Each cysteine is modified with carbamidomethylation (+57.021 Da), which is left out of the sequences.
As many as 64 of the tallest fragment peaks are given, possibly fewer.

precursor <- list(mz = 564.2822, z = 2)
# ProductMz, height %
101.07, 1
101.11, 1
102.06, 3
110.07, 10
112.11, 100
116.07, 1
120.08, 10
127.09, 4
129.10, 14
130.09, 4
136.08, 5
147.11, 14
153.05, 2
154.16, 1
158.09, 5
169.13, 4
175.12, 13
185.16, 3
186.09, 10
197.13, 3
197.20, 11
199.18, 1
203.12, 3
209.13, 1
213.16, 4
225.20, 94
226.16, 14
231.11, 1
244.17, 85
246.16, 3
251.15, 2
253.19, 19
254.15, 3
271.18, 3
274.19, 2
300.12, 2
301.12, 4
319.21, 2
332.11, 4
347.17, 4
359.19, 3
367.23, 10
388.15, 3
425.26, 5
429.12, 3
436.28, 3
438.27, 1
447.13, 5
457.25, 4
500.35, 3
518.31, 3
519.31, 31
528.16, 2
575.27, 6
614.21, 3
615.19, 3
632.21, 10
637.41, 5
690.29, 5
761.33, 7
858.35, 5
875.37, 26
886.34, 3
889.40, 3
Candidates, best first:
1) (+26.02)-IINADSEDPK (probable)
Backbone bonds with an ion: 7 of 9 | Species: Homo sapiens | Observed mass: 1126.550 Da | Residues whose order the peaks leave open: I1-I2, S6-E7
Interpreted peaks:
mz,ion
112.11,a1
225.20,a2
244.17,y2
875.37,y8
253.19,b2
129.10,y1-H2O
147.11,y1
226.16,y2-H2O
367.23,b3
186.09,internal NA
761.33,y7
575.27,y5
858.35,y8-NH3
690.29,y6
158.09,internal NA-CO
447.13,internal DSED
130.09,y1-NH3
301.12,internal NAD
332.11,internal DSE
388.15,internal NADS
359.19,y3
102.06,imm. E
101.11,imm. K
438.27,b4

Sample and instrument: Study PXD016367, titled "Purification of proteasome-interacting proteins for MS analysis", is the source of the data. Organism(s): Homo sapiens. Recorded for this sample: strain: HCT116; material: cells; genotype: PSMD6-EGFP-3xFLAG knock-in (homozygous); treatment: formaldehyde cross-linking 0.2%; extract: anti-FLAG pull-down, FLAG peptide elution. The protease used was trypsin. Which instrument and fragmentation? Q Exactive and HCD.